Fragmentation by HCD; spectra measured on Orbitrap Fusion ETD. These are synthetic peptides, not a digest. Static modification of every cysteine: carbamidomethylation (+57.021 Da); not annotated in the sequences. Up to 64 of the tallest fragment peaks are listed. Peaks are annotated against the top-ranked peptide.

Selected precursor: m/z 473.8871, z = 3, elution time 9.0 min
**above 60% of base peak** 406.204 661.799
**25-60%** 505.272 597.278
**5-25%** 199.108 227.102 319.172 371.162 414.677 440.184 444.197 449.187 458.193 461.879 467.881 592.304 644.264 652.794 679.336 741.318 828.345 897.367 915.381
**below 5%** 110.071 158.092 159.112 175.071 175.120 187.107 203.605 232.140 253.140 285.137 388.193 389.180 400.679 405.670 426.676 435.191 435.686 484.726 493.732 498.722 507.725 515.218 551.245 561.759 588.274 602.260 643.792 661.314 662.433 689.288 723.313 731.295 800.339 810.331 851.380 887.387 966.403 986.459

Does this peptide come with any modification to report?
Nope.

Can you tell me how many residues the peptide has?
Residue count: 14.

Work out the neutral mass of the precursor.
1418.639 Da. Working: subtract the proton mass 1.00728 from the m/z, then multiply by 3.

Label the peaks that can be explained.
mz,ion
158.092,y1-NH3
159.112,internal SV-CO
175.071,internal SS
175.120,y1
187.107,internal SV
199.108,a2
203.605,y4^2
227.102,b2
232.140,y2
253.140,y5^2
285.137,b5^2
319.172,y3
371.162,b7^2
388.193,y4-H2O
389.180,y4-NH3
405.670,b8-H2O^2
406.204,y4
414.677,b8^2
449.187,b9-H2O^2
458.193,b9^2
467.881,prec-H2O^3
498.722,b10-H2O^2
505.272,y5
507.725,b10^2
551.245,b11^2
561.759,y11^2
588.274,y12-H2O^2
592.304,y6
597.278,y12^2
652.794,y13-H2O^2
661.799,y13^2
679.336,y7
741.318,b7
810.331,b8-H2O
828.345,b8
851.380,y9
887.387,a9
897.367,b9-H2O
915.381,b9
966.403,y10

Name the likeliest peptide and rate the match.
- PEARDGDSSVSSGR (confidence 99%)

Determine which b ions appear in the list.
b2, b5, b7, b8, b9, b10 and b11.

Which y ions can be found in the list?
y1, y2, y3, y4, y5, y6, y7, y9, y10, y11, y12 and y13.

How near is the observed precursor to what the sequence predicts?
Compared with the calculated m/z (473.8868), the error amounts to +0.6 ppm.